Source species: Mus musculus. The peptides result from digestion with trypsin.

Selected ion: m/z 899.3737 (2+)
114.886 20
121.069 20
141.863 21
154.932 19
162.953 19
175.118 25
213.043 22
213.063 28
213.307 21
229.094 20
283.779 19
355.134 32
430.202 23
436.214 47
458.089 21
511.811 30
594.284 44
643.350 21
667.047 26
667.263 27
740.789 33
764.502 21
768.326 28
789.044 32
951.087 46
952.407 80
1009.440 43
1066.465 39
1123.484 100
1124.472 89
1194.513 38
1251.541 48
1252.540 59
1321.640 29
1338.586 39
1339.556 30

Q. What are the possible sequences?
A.
- SGGGGGSSGAGGGPSC(+71.04)GTSSSR	90%

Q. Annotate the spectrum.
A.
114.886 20 none
121.069 20 none
141.863 21 none
154.932 19 none
162.953 19 none
175.118 25 y1
213.043 22 none
213.063 28 none
213.307 21 none
229.094 20 int(GGGG)
283.779 19 none
355.134 32 b6-H2O
430.202 23 none
436.214 47 y4
458.089 21 none
511.811 30 none
594.284 44 y6
643.350 21 none
667.047 26 none
667.263 27 none
740.789 33 none
764.502 21 none
768.326 28 y7
789.044 32 none
951.087 46 none
952.407 80 y9
1009.440 43 y10
1066.465 39 y11
1123.484 100 y12
1124.472 89 none
1194.513 38 y13
1251.541 48 y14
1252.540 59 y14 isotope
1321.640 29 none
1338.586 39 y15
1339.556 30 none

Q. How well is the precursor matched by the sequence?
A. The theoretical m/z is 899.3745, which gives an error of -0.8 ppm.

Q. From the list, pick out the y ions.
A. y1, y4, y6, y7, y9, y10, y11, y12, y13, y14 and y15.